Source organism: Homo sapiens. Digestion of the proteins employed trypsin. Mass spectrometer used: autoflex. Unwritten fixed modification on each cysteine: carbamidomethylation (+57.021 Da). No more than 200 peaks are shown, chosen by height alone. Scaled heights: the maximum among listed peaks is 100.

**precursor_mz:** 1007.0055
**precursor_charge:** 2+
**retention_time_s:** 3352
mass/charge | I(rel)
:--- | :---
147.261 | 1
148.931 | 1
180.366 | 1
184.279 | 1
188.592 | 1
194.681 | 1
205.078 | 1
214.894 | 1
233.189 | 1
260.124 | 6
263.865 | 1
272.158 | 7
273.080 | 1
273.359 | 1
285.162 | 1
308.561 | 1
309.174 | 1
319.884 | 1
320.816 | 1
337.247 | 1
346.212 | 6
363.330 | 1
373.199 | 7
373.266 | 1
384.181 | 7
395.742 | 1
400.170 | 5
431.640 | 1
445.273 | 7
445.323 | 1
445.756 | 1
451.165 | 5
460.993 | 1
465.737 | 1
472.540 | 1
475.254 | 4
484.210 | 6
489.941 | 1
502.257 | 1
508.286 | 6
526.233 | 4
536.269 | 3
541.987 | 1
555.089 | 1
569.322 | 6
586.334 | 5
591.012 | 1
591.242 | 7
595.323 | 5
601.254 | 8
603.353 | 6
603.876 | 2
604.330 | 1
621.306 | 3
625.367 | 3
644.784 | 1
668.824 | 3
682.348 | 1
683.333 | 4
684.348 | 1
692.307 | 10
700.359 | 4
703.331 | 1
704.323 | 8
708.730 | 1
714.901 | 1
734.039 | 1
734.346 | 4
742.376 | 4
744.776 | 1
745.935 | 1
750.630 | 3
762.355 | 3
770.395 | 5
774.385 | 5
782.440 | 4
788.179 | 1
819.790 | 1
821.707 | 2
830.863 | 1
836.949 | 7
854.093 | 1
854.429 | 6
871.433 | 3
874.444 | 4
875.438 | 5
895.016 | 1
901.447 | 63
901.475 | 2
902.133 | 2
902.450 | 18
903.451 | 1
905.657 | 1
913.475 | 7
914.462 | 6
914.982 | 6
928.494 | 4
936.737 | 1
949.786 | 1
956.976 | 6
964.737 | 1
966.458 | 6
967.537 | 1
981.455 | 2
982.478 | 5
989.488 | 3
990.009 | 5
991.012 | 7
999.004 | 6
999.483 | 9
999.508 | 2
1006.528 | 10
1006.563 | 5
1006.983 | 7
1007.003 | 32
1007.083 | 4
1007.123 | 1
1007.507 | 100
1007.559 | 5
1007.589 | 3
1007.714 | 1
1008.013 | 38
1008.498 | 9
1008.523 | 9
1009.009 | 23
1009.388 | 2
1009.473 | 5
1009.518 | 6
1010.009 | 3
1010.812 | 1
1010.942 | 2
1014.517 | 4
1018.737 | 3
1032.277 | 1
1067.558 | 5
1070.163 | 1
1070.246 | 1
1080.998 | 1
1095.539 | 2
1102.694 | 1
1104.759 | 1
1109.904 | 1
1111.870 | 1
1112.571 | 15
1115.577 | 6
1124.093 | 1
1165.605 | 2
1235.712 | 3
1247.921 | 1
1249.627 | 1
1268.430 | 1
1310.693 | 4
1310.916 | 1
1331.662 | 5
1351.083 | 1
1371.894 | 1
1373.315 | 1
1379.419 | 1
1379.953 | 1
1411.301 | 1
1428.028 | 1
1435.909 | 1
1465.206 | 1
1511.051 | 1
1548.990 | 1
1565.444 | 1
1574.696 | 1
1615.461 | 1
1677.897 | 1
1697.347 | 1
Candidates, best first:
- TSALYFSQTIPISEHYR | very likely, 90%
Mods: none | Calculated monoisotopic mass: 2012.0003 Da | Error: -1.9 ppm | Matched intensity: 25% | Bonds covered: 7 of 16 | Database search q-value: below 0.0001 | Protein: tRNA-queuosine alpha-mannosyltransferase (GTDC1, Q4AE62) | Protein positions: 44-60 | Neutral mass: 2011.996 Da | Stretches of unproven order: T1-A3, S7-Q8, P11-R17
Identified fragments: [(901.447, "y(7)"), (1014.517, "y(8)"), (1115.577, "y(9)"), (260.124, "b(3)"), (373.199, "b(4)"), (536.269, "b(5)"), (683.333, "b(6)"), (999.483, "b(9)"), (1112.571, "b(10)"), (981.455, "b(9)-H2O"), (1095.539, "b(10)-NH3"), (1007.003, "parent++"), (272.158, "int SAL"), (902.450, "y(7) isotope"), (903.451, "y(7) 2nd isotope")]